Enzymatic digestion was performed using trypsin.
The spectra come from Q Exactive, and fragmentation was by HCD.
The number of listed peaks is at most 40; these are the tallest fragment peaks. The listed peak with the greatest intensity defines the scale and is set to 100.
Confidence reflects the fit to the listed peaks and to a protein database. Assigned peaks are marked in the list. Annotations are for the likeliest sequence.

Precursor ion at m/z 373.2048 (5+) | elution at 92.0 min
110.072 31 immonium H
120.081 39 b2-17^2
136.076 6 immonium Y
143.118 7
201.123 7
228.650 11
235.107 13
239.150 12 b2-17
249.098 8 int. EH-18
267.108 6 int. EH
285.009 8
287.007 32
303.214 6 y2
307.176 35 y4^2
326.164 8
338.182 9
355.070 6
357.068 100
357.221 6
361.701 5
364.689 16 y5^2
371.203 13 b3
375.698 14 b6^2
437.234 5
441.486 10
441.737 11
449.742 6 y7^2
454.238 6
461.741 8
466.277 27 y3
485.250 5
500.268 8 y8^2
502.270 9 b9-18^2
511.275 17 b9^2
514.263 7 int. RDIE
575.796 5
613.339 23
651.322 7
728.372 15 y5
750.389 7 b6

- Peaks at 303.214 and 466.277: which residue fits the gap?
  They sit 163.063 apart, and that matches tyrosine (Y) (residue mass 163.063).

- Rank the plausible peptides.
  VRDIEHLTGLDFYRK
Certainty: 99%

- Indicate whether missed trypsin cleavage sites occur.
  The count is 2, after R2 and R14.